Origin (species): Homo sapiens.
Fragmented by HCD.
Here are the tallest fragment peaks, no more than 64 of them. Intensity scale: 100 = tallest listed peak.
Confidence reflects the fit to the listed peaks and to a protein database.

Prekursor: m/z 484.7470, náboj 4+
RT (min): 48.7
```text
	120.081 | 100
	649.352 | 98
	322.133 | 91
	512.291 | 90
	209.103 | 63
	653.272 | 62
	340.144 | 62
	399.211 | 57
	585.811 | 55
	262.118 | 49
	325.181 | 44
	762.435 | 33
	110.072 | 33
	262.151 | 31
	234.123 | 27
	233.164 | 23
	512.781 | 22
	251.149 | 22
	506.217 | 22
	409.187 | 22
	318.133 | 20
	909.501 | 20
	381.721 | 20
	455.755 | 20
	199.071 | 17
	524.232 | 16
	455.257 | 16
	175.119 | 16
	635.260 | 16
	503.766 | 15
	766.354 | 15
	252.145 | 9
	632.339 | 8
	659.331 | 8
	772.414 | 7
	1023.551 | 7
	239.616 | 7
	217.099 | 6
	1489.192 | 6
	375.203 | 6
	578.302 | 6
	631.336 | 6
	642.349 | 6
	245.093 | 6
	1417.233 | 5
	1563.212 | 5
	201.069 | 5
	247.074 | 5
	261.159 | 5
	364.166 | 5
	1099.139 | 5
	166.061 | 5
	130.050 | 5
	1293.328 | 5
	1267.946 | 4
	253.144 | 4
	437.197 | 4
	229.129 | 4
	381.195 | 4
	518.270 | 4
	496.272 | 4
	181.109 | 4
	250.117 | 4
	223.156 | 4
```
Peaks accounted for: 120.081 = Imm-F | 649.352 = y5 | 322.133 = b3-H2O | 512.291 = y4 | 209.103 = b2 | 653.272 = b6 | 340.144 = b3 | 399.211 = y3 | 585.811 = y9++ | 262.118 = internal-FN | 325.181 = y5++ | 762.435 = y6 | 110.072 = Imm-H | 262.151 = y2 | 234.123 = internal-FN-CO | 233.164 = internal-IF-CO | 251.149 = internal-LH | 506.217 = b5-H2O | 409.187 = internal-FNF | 318.133 = b6-H2O++ | 909.501 = y7 | 381.721 = y6++ | 524.232 = b5 | 455.257 = y7++ | 175.119 = y1 | 635.260 = b6-H2O | 503.766 = y8-NH3++ | 766.354 = b7 | 1023.551 = y8 | 375.203 = internal-IFN | 631.336 = y5-H2O | 642.349 = y10++ | 261.159 = internal-IF | 437.197 = b4 | 381.195 = y3-H2O | 181.109 = a2 | 223.156 = internal-LH-CO
Candidate peptides:
1. HAMPSEIFNFLHLHSR (firm)
PTMs: none | Chemical formula: C88H130N26O22S | Error: +0.8 ppm | Cleavages seen: 14 of 15 | From protein: Alpha-2,8-sialyltransferase 8E (ST8SIA5, O15466) | Taxon: Homo sapiens | Observed mass: 1934.959 Da | Order not fixed by the main ion series: H1-A2